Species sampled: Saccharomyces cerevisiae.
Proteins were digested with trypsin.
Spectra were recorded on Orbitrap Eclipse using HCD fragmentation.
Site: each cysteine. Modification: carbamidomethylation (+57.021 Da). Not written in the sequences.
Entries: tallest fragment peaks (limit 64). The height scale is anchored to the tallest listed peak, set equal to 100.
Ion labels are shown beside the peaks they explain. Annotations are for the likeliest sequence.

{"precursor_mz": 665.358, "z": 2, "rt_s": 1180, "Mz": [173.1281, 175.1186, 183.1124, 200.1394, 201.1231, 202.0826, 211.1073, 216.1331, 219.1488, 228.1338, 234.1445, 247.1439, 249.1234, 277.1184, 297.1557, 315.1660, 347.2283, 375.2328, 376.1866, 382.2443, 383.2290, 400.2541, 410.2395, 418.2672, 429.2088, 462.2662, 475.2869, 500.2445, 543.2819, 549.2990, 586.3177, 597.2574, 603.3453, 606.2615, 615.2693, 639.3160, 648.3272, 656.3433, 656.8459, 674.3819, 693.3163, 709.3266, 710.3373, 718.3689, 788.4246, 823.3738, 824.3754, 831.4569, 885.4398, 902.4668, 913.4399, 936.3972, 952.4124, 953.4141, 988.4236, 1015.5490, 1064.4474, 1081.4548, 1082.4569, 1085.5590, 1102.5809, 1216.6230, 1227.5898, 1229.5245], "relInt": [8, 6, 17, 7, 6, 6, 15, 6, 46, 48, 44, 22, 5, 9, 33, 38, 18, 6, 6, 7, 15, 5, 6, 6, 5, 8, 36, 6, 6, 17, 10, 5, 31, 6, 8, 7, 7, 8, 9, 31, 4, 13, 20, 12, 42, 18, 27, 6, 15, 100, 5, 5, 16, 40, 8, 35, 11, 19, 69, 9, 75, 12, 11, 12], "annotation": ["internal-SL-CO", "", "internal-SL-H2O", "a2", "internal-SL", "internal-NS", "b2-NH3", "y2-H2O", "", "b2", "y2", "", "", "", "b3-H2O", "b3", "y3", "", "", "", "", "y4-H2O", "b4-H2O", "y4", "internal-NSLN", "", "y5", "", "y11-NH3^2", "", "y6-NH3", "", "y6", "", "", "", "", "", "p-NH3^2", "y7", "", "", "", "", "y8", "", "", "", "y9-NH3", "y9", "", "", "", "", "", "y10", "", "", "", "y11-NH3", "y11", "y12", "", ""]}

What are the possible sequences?
LNSLNNAQGAISK (almost certain)
Probable co-eluting peptide: VFEENCSSSLR, charge 2, m/z 664.30; its peaks: y1 175.1186, b2 247.1439, y3 375.2328, b3 376.1866, y4 462.2662, y5 549.2990, y6 709.3266, y7 823.3738, y8 952.4124, y9 1081.4548